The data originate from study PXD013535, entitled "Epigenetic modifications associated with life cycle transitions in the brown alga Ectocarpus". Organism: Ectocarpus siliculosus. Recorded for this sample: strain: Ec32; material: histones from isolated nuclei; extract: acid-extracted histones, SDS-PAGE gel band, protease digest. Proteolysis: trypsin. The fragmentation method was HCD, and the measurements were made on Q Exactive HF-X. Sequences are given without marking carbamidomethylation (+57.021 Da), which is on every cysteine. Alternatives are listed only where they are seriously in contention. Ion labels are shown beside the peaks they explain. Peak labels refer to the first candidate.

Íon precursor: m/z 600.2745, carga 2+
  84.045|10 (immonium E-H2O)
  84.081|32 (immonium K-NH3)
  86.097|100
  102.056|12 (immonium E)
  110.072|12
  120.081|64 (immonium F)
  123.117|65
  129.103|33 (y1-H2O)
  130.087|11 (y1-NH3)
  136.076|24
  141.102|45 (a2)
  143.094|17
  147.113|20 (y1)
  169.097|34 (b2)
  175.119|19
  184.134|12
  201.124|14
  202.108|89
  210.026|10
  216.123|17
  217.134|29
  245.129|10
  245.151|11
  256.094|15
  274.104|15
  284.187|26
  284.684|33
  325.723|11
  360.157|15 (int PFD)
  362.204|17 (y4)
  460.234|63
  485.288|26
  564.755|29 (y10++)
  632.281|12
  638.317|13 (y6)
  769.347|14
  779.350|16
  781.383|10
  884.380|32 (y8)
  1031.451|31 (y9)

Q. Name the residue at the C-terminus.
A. Lysine, written K.

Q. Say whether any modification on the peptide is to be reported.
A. No, none to report.

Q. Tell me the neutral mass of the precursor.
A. 1198.534 Da; that is (m/z − 1.00728) times 2.

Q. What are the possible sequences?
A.
  APFDMFEGGTK - 0.99